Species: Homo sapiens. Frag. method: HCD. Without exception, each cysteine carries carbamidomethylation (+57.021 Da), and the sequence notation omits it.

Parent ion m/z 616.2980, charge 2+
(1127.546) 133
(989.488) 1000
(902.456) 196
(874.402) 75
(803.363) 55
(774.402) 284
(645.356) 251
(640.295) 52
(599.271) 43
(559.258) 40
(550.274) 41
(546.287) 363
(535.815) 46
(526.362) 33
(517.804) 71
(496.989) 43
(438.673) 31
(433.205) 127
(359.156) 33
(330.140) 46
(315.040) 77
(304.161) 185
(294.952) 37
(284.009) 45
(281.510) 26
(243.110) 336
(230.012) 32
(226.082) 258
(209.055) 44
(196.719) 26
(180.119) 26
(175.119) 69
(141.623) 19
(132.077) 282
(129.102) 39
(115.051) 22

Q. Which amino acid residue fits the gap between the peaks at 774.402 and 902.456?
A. The separation is 128.054, consistent with glutamine (Q) at residue mass 128.059.

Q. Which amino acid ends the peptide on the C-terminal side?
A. Arginine, written R.

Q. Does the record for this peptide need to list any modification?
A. No modifications to list.

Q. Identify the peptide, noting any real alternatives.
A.
  NQSQEVLEER | 0.99

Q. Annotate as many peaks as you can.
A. 989.488 y8, 546.287 y4, 243.110 b2, 774.402 y6, 226.082 b2-NH3, 645.356 y5, 902.456 y7, 304.161 y2, 433.205 y3, 175.119 y1, 330.140 b3, 550.274 y9-H2O^2